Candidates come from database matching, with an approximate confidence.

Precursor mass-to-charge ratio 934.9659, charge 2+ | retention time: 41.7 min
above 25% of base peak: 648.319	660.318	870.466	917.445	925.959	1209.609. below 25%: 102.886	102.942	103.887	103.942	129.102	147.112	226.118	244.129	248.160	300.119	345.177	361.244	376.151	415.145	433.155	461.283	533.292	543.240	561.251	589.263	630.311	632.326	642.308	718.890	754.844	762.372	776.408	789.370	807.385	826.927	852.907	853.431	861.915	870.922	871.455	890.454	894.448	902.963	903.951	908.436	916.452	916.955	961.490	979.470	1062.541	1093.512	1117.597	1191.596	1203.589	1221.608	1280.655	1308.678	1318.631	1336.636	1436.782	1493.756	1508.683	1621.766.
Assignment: M(ox)EVNVYNIKGEDTGRK
Assignment confidence: good, 90%
PTMs: oxidation on M1
Elemental formula: C78H129N23O28S
Share of listed intensity explained: 28%
Bond coverage: 7 of 15
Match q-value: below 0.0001
Neutral mass: 1867.917 Da
Order not shown by the fragments: M1-V3, N4-V5, N7-I8, G10-D12, T13-R15
Peak identities:
129.102	y1-H2O+
147.112	y1+
376.151	b3+
461.283	y4+
589.263	b5+
632.326	y11-NH3++
762.372	y7+
852.907	b15-H2O++
861.915	b15++
890.454	y8+
902.963	precursor-CH4SO++
925.959	precursor-H2O++
979.470	b8+
1117.597	y10+
1280.655	y11+
1493.756	y13+

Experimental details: Peptides were generated by digestion with trypsin. Data were collected with HCD fragmentation on Orbitrap Exploris 480.